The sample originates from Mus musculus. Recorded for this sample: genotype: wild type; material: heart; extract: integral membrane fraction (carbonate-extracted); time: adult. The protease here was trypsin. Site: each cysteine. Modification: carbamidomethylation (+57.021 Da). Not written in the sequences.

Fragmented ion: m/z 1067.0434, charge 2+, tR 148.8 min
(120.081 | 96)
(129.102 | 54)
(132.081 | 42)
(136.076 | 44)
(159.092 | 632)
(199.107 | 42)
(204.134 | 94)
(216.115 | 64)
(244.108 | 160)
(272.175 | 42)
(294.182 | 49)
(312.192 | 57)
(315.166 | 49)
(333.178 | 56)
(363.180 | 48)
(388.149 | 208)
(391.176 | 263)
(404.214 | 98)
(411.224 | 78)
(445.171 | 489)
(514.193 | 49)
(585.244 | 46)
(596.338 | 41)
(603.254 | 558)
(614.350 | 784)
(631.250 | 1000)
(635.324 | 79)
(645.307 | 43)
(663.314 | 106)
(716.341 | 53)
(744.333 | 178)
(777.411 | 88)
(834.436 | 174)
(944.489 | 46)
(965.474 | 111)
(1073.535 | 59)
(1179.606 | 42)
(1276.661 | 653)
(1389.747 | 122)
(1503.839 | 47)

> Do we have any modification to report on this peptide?
Yes, the peptide has cyclisation to pyroglutamate on the N-terminus.

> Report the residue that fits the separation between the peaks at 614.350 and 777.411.
Measured gap 163.061 versus residue mass 163.063: a match to tyrosine (Y).

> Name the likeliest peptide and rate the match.
(-17.03)-QEFGWIIPTLMGYPLAEGK [almost certain]

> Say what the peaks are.
Imm-F (120.081), y1-H2O (129.102), Imm-Y (136.076), Imm-W (159.092), internal PT (199.107), y2 (204.134), internal GW (244.108), internal IPT-H2O (294.182), internal IPT (312.192), y3-H2O (315.166), y3 (333.178), b3 (388.149), internal FGW (391.176), y4 (404.214), internal PLAE (411.224), b4 (445.171), y6-H2O (596.338), a5 (603.254), y6 (614.350), b5 (631.250), internal PTLMGY (663.314), a6 (716.341), b6 (744.333), y7 (777.411), y8 (834.436), y9 (965.474), y11 (1179.606), y12 (1276.661), y13 (1389.747)

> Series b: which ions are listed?
b3, b4, b5 and b6.

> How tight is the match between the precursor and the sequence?
m/z calculated: 1067.0399. Resulting error: +3.3 ppm.